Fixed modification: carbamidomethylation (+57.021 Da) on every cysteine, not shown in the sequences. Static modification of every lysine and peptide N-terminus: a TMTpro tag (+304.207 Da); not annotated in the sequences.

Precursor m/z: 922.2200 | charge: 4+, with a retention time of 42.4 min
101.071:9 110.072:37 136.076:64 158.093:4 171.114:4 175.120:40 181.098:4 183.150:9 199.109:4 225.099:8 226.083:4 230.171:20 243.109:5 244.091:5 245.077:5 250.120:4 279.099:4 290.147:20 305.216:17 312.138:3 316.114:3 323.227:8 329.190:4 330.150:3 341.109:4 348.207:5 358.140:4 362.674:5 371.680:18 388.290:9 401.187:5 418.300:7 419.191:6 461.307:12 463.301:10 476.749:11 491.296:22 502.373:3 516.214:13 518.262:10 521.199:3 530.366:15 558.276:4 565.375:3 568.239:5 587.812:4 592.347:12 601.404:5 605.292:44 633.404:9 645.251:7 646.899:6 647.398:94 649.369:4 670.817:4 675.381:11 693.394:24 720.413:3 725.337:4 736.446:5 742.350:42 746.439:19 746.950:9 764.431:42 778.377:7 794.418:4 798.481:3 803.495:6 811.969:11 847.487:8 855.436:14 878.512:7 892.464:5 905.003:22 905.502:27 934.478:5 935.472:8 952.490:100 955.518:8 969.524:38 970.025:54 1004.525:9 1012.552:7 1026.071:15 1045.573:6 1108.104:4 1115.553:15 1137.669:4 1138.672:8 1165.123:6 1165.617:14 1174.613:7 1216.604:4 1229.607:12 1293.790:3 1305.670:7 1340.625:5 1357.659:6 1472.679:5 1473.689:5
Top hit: WTTAPKPTMADELYDQNYPIHSVEDR (very strong)
Modified residues: only the fixed ones
Theoretical neutral mass: 3684.8379 Da
Precursor error: +3.5 ppm
Share of listed intensity explained: 78%
Bond coverage: 22 of 25
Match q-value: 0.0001
Order taken from the database: P5-K6, P7-M9
Annotated peaks:
  952.490 y8
  647.398 b6++
  136.076 Imm-Y
  970.025 b12++ isotope
  605.292 y5
  764.431 b4
  742.350 y6
  175.120 y1
  969.524 b12++
  110.072 Imm-H
  905.502 b11++ isotope
  693.394 b3
  905.003 b11++
  491.296 b1
  290.147 y2
  371.680 y6++
  305.216 cleaved tag
  530.366 internal PK
  1115.553 y9
  1026.071 b13++
  855.436 y7
  516.214 internal PTMAD
  592.347 b2
  1229.607 y10
  675.381 b3-H2O
  811.969 b9++
  476.749 y8++
  463.301 a1
  518.262 y4
  101.071 Imm-Q
  225.099 internal HS
  847.487 b10++
  419.191 y3
  1357.659 y11
  1340.625 y11-NH3
  362.674 y6-H2O++
  348.207 internal PIH
  1473.689 y12 isotope
  934.478 y8-H2O
  245.077 internal DE
  243.109 internal QN
  601.404 internal APK
  401.187 internal PTMA
  1472.679 y12
  181.098 internal PT-H2O
  199.109 internal PT
  279.099 internal YD
  670.817 y11-NH3++
  158.093 y1-NH3
  558.276 y9++
  358.140 internal DQN
  171.114 internal PT-CO
  521.199 internal YDQN
  312.138 internal PTM-H2O
  316.114 internal ADE
  1293.790 b6
  330.150 internal PTM
  502.373 internal PK-CO

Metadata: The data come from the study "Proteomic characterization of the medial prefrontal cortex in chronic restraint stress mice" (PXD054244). The sample analysed here came from Mus musculus. Sample conditions: material: medial prefrontal cortex. Digestion protease: trypsin. The peptides were measured on Orbitrap Fusion Lumos.